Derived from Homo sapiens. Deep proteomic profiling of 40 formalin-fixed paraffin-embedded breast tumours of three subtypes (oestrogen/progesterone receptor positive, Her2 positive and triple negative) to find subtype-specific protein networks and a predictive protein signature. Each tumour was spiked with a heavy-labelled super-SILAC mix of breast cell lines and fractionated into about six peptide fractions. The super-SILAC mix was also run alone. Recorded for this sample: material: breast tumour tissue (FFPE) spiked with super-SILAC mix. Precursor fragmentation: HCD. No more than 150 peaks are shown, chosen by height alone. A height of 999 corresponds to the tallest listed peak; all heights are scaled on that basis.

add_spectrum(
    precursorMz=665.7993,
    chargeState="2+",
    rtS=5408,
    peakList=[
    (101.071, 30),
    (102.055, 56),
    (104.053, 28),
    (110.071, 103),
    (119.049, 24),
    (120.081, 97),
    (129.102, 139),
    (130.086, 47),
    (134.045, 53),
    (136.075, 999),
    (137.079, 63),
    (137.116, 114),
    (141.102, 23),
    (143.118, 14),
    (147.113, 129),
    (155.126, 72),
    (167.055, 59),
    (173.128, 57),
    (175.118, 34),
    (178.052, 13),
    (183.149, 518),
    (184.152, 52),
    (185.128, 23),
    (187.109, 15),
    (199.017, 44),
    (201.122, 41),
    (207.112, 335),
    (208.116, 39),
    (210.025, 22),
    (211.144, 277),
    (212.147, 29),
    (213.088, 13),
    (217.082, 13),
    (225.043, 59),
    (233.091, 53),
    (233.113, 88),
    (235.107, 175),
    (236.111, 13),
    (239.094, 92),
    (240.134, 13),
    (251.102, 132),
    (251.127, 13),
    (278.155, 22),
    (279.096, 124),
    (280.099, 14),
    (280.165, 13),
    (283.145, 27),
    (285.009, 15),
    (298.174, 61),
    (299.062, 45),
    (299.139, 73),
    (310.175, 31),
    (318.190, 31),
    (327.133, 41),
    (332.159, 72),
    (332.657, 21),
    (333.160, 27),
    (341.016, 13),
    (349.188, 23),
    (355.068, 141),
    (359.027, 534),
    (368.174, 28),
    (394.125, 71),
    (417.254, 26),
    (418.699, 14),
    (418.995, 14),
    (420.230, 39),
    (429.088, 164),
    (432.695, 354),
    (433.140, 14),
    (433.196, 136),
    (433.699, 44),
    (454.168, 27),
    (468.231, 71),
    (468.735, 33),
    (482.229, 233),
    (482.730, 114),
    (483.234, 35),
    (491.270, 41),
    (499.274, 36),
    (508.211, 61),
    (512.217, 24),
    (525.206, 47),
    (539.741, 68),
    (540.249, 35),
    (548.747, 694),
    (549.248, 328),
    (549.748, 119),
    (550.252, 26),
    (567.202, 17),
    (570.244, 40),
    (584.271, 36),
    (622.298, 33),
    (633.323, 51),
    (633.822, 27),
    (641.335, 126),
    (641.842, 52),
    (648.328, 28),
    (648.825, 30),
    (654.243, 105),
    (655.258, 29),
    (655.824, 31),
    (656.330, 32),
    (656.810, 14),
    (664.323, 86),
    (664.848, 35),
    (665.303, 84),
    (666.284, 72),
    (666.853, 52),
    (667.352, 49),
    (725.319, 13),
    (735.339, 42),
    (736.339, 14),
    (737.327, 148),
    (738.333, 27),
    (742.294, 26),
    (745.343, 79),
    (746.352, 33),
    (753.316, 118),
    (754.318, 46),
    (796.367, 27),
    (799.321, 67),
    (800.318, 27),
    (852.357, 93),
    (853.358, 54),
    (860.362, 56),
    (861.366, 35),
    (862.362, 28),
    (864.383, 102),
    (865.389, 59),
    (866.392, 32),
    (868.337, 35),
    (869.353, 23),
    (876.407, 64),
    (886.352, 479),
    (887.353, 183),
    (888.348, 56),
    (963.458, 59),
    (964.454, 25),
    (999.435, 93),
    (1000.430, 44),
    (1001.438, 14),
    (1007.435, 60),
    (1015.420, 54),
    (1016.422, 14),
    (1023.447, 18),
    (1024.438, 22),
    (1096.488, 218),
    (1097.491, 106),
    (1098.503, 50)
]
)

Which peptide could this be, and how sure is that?
YAPISGGDHAEVD - 99%

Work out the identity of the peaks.
136.075: immonium Y; 548.747: y11^2; 886.352: y9; 207.112: a2; 549.248: y11^2+i; 1096.488: y11; 887.353: y9+i; 235.107: b2; 549.748: y11^2+2i; 1097.491: y11+i; 110.071: immonium H; 999.435: y10; 233.113: y2; 332.159: b3; 539.741: y11-H2O^2; 799.321: y8; 137.079: immonium Y+i; 298.174: internal PIS; 102.055: immonium E; 134.045: y1; 1098.503: y11+2i; 1000.430: y10+i; 570.244: y5; 208.116: a2+i; 584.271: y12^2; 868.337: y9-H2O; 333.160: b3+i; 800.318: y8+i; 742.294: y7; 550.252: y11^2+3i; 1001.438: y10+2i; 236.111: b2+i; 280.165: internal PIS-H2O

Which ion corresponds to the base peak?
m/z 136.075 corresponds to immonium Y, i.e. the immonium ion of tyrosine.

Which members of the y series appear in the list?
y1, y2, y5, y7, y8, y9, y10, y11 and y12.

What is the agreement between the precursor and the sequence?
m/z (calc) = 665.7991; error = +0.3 ppm.

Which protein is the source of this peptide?
Tenascin (TNC, P24821), residues 927 to 939.